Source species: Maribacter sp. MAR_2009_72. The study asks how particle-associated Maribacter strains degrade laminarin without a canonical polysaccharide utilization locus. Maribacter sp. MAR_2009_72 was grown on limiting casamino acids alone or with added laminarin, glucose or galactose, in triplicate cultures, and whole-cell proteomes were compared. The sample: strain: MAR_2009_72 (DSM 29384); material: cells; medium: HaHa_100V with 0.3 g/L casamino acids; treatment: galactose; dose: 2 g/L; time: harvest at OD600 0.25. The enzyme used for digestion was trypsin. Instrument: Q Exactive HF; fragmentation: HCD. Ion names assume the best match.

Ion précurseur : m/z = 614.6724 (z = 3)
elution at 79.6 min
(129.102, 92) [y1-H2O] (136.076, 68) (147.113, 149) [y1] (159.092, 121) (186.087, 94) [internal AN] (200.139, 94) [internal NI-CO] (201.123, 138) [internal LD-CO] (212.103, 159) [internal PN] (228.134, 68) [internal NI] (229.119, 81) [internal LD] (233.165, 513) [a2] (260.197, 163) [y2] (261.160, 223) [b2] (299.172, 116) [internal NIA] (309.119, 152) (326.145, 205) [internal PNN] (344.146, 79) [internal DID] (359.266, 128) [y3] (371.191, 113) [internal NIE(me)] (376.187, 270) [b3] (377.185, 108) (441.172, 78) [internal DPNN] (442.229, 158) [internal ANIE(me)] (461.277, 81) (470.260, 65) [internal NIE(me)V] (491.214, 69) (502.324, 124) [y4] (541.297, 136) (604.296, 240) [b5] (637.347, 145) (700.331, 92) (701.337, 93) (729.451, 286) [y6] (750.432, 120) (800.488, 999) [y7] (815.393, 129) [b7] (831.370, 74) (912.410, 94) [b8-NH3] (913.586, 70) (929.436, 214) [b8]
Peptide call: FLDIDPNNIANIE(me)VLK (fairly high, 90%)
Modifications: methylation on E13
Molecular formula: C84H136N20O26
Error: +1.0 ppm
Matched intensity: 79%
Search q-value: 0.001
Precursor neutral mass: 1840.995 Da
Order not fixed by the main ion series: F1-L2, I4-D5, P6-N7, N11-I12